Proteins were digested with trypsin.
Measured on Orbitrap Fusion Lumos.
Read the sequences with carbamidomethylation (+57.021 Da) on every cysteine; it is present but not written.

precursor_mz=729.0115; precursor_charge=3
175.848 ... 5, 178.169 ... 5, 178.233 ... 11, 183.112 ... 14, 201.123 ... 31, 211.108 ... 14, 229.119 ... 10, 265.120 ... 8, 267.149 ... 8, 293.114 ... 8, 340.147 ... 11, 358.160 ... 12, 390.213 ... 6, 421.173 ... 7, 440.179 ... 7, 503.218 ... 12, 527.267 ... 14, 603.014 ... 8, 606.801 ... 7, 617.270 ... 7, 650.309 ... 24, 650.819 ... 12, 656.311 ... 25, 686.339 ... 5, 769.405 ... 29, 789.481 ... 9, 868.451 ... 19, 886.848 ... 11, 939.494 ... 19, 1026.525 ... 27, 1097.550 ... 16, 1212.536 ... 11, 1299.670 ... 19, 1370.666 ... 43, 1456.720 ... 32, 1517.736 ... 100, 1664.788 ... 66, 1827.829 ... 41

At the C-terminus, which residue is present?
The residue is arginine (R).

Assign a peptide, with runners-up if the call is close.
EVEYFFASDASAVIEHTNR
Probability: 0.99
Could also be: none in contention

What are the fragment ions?
390.213 [y3], 527.267 [y4], 656.311 [y5], 769.405 [y6], 868.451 [y7], 939.494 [y8], 1026.525 [y9], 1097.550 [y10], 606.801 [y11++], 650.309 [y12++], 1370.666 [y13], 1517.736 [y14], 1664.788 [y15], 229.119 [b2], 358.160 [b3], 211.108 [b2-H2O], 340.147 [b3-H2O], 503.218 [b4-H2O], 201.123 [a2], 265.120 [int. EY-CO], 293.114 [int. EY], 421.173 [int. FASD], 440.179 [int. EYF]

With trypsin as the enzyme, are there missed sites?
Count: 0.